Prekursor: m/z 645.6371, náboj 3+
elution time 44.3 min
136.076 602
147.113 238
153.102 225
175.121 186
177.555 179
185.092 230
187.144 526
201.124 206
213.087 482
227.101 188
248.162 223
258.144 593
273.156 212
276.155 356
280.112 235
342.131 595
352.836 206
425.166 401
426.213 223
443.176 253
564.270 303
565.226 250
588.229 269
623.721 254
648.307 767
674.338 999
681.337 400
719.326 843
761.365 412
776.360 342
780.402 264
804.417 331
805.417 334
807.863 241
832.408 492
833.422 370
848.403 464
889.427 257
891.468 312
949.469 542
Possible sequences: {"(cam)-SKGFGFVC(cam)FSSPEEATK": "40%", "SK(cam)GFGFVC(cam)FSSPEEATK": "30%"}
These differ only in where the modification sits.
Fragment matches (top candidate): y1 (147.113); y2 (248.162); b2 (273.156); internal-SPEE (443.176); y6 (674.338); b6 (681.337); y7 (761.365); b7 (780.402); y8 (848.403)

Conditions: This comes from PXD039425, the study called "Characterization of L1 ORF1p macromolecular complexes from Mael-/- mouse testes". The sample was prepared from Mus musculus. Recorded for this sample: strain: C57BL/6; material: testis extract; genotype: Mael knockout; time: 3 months of age; treatment: anti-ORF1p immunoprecipitation; extract: 300 mM KCl wash; rnase treatment: none. Proteolytic enzyme: trypsin. The instrument in this experiment was Q Exactive; ions were fragmented by HCD.